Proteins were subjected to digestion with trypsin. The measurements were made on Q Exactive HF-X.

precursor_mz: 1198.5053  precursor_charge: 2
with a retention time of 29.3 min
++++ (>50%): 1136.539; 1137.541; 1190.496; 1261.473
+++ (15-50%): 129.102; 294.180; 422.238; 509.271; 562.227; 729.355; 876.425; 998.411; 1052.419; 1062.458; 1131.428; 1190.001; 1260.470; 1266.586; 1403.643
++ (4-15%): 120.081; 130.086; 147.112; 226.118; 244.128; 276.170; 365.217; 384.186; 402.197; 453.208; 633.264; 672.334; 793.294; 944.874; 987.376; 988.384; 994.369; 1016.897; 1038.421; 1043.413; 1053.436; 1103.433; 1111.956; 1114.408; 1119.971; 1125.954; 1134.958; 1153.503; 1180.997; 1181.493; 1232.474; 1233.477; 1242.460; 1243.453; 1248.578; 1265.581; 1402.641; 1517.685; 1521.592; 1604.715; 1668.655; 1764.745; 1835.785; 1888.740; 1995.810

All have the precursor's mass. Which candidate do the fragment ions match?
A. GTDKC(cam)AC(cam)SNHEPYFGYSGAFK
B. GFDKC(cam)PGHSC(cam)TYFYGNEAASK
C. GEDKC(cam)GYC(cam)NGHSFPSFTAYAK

GTDKC(cam)AC(cam)SNHEPYFGYSGAFK, option A. How many b and y ions does each candidate match? 18 for A, 1 for B and 1 for C.

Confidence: 0.99
Annotated peaks: {"120.08": "imm. F", "129.10": "y1-H2O+", "130.09": "y1-NH3+", "147.11": "y1+", "244.13": "int. DK", "276.17": "y2-H2O+", "294.18": "y2+", "365.22": "y3+", "384.19": "b4-H2O+", "402.20": "b4+", "422.24": "y4+", "509.27": "y5+", "562.23": "b5+", "633.26": "b6+", "672.33": "y6+", "729.36": "y7+", "793.29": "b7+", "876.43": "y8+", "994.37": "b9+", "1043.41": "b19-NH3++", "1053.44": "y18-NH3++", "1103.43": "a10+", "1114.41": "b10-NH3+", "1131.43": "b10+", "1136.54": "y10+", "1137.54": "y10+ isotope", "1190.00": "parent-NH3++", "1190.50": "parent-NH3++ isotope", "1232.47": "a11+", "1233.48": "a11+ isotope", "1242.46": "b11-H2O+", "1243.45": "b11-NH3+", "1260.47": "b11+", "1261.47": "b11+ isotope", "1265.58": "y11+", "1266.59": "y11+ isotope", "1402.64": "y12+"}